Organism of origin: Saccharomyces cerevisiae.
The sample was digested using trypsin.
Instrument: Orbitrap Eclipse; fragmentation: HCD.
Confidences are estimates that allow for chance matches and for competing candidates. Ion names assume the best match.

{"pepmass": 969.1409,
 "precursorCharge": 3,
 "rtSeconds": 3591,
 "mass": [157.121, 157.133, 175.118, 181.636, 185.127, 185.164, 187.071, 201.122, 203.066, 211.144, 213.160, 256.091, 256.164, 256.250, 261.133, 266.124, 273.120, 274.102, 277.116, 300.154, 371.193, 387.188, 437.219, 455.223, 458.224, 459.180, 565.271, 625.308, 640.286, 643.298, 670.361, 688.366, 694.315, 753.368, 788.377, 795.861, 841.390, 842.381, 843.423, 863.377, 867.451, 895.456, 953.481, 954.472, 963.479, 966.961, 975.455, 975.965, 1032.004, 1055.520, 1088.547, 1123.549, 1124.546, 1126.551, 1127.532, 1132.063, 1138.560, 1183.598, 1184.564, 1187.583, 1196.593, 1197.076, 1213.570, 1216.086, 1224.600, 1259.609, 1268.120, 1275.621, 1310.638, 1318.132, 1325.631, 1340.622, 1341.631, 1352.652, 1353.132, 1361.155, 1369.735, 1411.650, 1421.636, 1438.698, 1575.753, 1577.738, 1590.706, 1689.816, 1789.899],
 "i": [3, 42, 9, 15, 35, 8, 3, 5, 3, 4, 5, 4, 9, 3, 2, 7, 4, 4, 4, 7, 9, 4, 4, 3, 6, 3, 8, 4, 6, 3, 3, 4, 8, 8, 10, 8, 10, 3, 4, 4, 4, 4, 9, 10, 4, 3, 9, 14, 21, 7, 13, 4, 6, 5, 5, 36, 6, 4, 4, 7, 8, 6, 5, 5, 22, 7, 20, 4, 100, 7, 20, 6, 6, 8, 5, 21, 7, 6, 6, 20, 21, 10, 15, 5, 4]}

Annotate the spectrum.
m/z 157.133: a2+
m/z 175.118: y1+
m/z 185.127: b2+
m/z 187.071: internal AD
m/z 201.122: internal SI
m/z 203.066: internal DS
m/z 256.091: internal ADS-H2O
m/z 256.164: b3+
m/z 266.124: internal HQ
m/z 273.120: y2-NH3+
m/z 274.102: internal ADS
m/z 277.116: internal FE
m/z 300.154: internal LAD
m/z 371.193: b4+
m/z 387.188: internal LADS
m/z 437.219: y3+
m/z 458.224: b5+
m/z 565.271: y4+
m/z 643.298: b7+
m/z 694.315: y5+
m/z 788.377: y13++
m/z 841.390: y6+
m/z 843.423: b9+
m/z 895.456: y15++
m/z 954.472: y7+
m/z 963.479: prec-NH3+++
m/z 966.961: y16-NH3++
m/z 975.455: y16++
m/z 975.965: y16++ M+1
m/z 1032.004: y17++
m/z 1055.520: y8+
m/z 1088.547: y18++
m/z 1123.549: y19-NH3++
m/z 1126.551: y9+
m/z 1132.063: y19++
m/z 1187.583: y20-NH3++
m/z 1213.570: y10+
m/z 1216.086: y21-NH3++
m/z 1224.600: y21++
m/z 1259.609: y22-NH3++
m/z 1268.120: y22++
m/z 1310.638: y11+
m/z 1325.631: y23++
m/z 1352.652: y24-NH3++
m/z 1361.155: y24++
m/z 1438.698: y12+
m/z 1575.753: y13+
m/z 1789.899: y15+

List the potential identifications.
ALADSGQSILC[+57.0215]TIHQPSATLFEQFDR - 99%